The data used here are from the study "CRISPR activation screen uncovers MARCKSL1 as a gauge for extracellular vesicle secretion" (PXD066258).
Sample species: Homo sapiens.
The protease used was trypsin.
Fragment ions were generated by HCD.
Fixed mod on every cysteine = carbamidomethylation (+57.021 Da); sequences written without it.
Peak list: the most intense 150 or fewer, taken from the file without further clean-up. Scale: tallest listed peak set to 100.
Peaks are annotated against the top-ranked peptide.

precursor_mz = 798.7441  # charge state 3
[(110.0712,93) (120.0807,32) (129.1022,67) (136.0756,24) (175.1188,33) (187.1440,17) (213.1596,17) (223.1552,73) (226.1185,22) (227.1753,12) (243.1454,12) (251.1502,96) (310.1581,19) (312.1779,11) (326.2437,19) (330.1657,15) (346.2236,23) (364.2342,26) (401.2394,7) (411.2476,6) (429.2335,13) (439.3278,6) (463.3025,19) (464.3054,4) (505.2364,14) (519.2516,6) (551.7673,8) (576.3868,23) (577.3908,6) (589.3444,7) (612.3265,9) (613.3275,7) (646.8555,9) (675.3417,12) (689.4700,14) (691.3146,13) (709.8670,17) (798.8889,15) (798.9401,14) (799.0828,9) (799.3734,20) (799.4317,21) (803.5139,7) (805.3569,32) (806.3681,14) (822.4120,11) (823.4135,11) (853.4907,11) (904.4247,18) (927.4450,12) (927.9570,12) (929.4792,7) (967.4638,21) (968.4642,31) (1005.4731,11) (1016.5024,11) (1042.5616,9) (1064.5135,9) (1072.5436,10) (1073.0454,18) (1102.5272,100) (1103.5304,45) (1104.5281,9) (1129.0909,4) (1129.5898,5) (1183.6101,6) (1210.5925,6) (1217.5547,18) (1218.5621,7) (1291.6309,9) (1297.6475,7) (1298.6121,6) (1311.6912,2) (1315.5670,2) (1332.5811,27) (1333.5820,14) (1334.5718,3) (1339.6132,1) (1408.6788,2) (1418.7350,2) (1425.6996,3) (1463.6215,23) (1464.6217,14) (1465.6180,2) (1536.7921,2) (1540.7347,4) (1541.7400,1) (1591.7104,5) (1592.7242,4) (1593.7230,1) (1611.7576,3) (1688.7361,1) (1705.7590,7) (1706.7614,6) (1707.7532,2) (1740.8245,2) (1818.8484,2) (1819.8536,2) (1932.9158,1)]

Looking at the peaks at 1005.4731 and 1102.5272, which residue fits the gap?
The spacing of 97.0541 matches proline (P), whose residue mass is 97.0528.

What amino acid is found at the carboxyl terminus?
The residue is arginine (R).

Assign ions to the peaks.
Imm-H at 110.0712 | y1 at 175.1188 | int. IV at 213.1596 | a2 at 223.1552 | int. LI at 227.1753 | int. NK at 243.1454 | b2 at 251.1502 | int. LIV at 326.2437 | b3-H2O at 346.2236 | b3 at 364.2342 | int. LIVL at 439.3278 | b4 at 463.3025 | b4 isotope at 464.3054 | y4 at 505.2364 | y9 2+ at 551.7673 | b5 at 576.3868 | b5 isotope at 577.3908 | b10 2+ at 589.3444 | b11 2+ at 646.8555 | b6 at 689.4700 | y5 at 691.3146 | b7 at 803.5139 | y6 at 805.3569 | y7 at 904.4247 | y8 at 1005.4731 | y18 2+ at 1072.5436 | y18 2+ isotope at 1073.0454 | y9 at 1102.5272 | y9 isotope at 1103.5304 | y9 2nd isotope at 1104.5281 | y19 2+ at 1129.0909 | y19 2+ isotope at 1129.5898 | y10 at 1217.5547 | y10 isotope at 1218.5621 | y11 at 1332.5811 | y11 isotope at 1333.5820 | y12 at 1463.6215 | y12 isotope at 1464.6217 | y12 2nd isotope at 1465.6180 | y13 at 1591.7104 | y13 isotope at 1592.7242 | y13 2nd isotope at 1593.7230 | y14-NH3 at 1688.7361 | y14 at 1705.7590 | y14 isotope at 1706.7614 | y14 2nd isotope at 1707.7532 | y15 at 1818.8484 | y15 isotope at 1819.8536

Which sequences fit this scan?
HLIVLINKMDDPTVNWSNER
Estimated confidence: 99%

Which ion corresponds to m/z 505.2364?
m/z 505.2364 represents y4, namely the last 4 residues (SNER), charge 1+.

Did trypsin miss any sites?
Uncut after K8; total 1.

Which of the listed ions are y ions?
y1, y4, y5, y6, y7, y8, y9, y10, y11, y12, y13, y14, y15, y18 and y19.